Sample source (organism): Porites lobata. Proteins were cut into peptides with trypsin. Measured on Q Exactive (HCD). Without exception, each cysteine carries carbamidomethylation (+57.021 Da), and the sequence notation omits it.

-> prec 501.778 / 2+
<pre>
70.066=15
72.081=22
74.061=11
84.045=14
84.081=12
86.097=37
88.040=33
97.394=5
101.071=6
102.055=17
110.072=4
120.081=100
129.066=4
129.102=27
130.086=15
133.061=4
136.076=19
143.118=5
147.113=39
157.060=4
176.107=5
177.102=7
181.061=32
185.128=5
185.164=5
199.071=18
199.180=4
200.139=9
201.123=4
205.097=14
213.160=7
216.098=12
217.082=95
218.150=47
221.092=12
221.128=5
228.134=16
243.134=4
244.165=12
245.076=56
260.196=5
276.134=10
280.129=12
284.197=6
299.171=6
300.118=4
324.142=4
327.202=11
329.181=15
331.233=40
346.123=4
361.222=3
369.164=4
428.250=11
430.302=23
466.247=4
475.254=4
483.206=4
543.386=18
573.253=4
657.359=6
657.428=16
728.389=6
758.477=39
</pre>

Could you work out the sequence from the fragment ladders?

The precursor's neutral mass is 1001.541 Da, given m/z 501.778 and charge 2+.

Reading from the C-terminal end, the y series starts at water plus a proton (19.018):
y1 147.113: +128.095 = K
y2 218.150: +71.037 = A
y3 331.233: +113.083 = L/I
y4 430.302: +99.069 = V
y5 543.386: +113.084 = L/I
y6 657.428: +114.042 = N
y7 758.477: +101.049 = T
From the final y ion to the full peptide (MH+): 244.07 = tentatively D + E, or M(+15.99) + P, order unknown

Start at 1.007 (a proton) and follow the b series from the N-terminus:
b2 245.076: +244.069 = tentatively D + E, or M(+15.99) + P, order unknown
b3 346.123: +101.047 = T
b5 573.253: +227.130 = tentatively A + R, or L/I + N, or Q + V, order unknown

Combined: {244.069}TNLVLAK. These steps give only the mass of each gap. Each L may be isoleucine.

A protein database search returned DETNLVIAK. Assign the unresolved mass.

The gap of 244.069 is DE, calculated 244.070.
Peptide mass: 1001.539 Da (calculated).

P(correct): 99%
Peak labels:
y1 147.113
y2 218.150
y3 331.233
y4 430.302
y5 543.386
y6 657.428
y7 758.477
b2 245.076
b3 346.123
b5 573.253
y1-H2O 129.102
y1-NH3 130.086
y2-H2O 200.139
y2-NH3 201.123
a1 88.040
a2 217.082
int. IA 185.128
int. LV-CO 185.164
int. LV 213.160
int. TN 216.098
int. NL 228.134
int. VIA 284.197
int. NLV 327.202
int. TNL 329.181
int. TNLV 428.250
immonium V 72.081
immonium T 74.061
immonium E-H2O 84.045
immonium K-NH3 84.081
immonium L/I 86.097
immonium E 102.055